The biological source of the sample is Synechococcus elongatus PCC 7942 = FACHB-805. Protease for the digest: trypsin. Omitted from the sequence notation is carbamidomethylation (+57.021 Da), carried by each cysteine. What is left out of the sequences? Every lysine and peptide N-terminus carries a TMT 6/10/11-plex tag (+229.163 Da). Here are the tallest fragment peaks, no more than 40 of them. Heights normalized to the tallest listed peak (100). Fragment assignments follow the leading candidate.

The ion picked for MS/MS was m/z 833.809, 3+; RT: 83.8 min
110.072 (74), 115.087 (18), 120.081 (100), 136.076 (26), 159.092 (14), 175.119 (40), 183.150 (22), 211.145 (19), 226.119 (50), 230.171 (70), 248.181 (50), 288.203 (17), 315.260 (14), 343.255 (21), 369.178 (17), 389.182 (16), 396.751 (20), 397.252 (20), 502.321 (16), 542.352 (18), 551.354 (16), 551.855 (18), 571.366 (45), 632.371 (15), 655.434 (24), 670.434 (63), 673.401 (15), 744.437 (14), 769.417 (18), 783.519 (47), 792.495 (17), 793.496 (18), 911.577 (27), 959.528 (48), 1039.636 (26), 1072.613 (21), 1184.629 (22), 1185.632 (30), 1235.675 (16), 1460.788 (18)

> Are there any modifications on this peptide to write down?
Nope.

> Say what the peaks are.
175.119 (y1); 673.401 (y6); 744.437 (y7); 959.528 (y10); 1072.613 (y11); 1235.675 (y12); 1460.788 (y14); 343.255 (b1); 571.366 (b3); 670.434 (b4); 783.519 (b5); 911.577 (b6); 1039.636 (b7); 315.260 (a1); 389.182 (int. PQY); 136.076 (immonium Y); 230.171 (whole tag)

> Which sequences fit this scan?
IVEVLQQPQYLGSAAGTVLQR (prob. 99%)
Probably mixed in: AIQLHPLVCPAFNADFDGDQMAVHVPLSIEAQAEAR (5+, m/z 832.83): 542.352 (b3); 655.434 (b4); 792.495 (b5); 1184.629 (y11)